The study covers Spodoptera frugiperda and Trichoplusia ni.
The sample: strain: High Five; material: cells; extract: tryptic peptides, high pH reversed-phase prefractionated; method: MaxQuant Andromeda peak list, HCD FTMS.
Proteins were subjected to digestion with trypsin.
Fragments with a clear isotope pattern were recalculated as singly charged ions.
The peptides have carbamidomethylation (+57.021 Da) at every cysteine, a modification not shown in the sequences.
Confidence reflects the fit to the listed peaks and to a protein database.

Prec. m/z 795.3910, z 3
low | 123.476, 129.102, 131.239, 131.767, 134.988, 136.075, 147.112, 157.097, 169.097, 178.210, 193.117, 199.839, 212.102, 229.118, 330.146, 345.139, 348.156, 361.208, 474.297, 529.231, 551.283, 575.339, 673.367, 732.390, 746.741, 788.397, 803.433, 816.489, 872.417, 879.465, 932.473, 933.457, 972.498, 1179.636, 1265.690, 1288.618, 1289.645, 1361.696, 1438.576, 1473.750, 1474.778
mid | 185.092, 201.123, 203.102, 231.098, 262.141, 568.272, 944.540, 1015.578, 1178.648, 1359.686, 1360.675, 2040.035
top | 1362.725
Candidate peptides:
- TENPANGQVIAEVQ[+0.9840]EAGKADVDK (70%)
- TENPAN[+0.9840]GQVIAEVQEAGKADVDK (20%)
Protein match: aldehyde dehydrogenase (NAD(+)) (LOC113503573, A0A7E5WMP6) | Location: 50-72 | Neutral mass: 2383.151 Da
What each peak is for the first candidate:
- 231.10: b(2)+
- 2040.04: y(20)+
- 1360.68: y(13)+
- 203.10: a(2)+
- 262.14: y(2)+
- 361.21: y(3)+
- 147.11: y(1)+
- 1473.75: y(14)+
- 345.14: b(3)+
- 1289.65: y(12)+
- 932.47: y(9)+
- 803.43: y(8)+
- 879.47: y(17)++
- 129.10: y(1)-H2O+
- 732.39: y(7)+